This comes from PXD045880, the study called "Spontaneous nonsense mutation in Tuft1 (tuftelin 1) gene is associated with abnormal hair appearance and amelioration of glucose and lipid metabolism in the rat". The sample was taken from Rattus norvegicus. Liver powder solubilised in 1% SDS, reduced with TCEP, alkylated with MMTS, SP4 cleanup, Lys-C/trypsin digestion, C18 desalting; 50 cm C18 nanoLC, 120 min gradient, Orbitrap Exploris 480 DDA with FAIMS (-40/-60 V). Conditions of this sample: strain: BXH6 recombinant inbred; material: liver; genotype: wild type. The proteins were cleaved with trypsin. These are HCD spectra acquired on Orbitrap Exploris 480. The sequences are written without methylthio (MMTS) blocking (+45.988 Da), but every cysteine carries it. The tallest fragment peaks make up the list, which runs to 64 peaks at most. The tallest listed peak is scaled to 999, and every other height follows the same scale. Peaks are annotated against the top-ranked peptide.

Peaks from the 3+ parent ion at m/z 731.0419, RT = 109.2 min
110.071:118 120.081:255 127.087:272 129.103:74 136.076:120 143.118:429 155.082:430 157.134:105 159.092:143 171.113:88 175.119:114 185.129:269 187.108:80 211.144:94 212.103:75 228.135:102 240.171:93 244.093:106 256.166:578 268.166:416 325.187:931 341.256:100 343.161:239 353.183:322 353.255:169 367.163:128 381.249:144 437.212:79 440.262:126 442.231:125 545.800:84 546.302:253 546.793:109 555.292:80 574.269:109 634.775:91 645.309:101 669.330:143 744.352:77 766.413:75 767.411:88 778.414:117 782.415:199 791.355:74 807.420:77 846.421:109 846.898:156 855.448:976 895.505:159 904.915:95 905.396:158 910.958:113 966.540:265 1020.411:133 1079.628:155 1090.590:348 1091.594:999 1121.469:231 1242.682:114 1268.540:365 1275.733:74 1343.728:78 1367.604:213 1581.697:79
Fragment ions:
* 555.292 = y5
* 669.330 = y6
* 782.415 = y7
* 895.505 = y8
* 966.540 = y9
* 1079.628 = y10
* 1242.682 = y11
* 1343.728 = y12
* 778.414 = y14²⁺
* 855.448 = y16²⁺
* 353.183 = b4
* 129.103 = y1-H2O
* 910.958 = y17-H2O²⁺
* 155.082 = a2
* 212.103 = a3
* 325.187 = a4
* 367.163 = int(PGPD)
* 110.071 = immonium H
* 136.076 = immonium Y
Best hit: [Gln->pyro-Glu]-QAGIEPGPDTYLALLNAHAEK 99%
Modified residues: cyclisation to pyroglutamate on the N-terminus | Chemical formula: C98H151N25O32 | Monoisotopic mass: 2190.0957 Da | Error: +3.7 ppm | Bonds covered: 11 of 20 | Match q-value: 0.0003 | Taxon: Rattus norvegicus | Precursor neutral mass: 2190.104 Da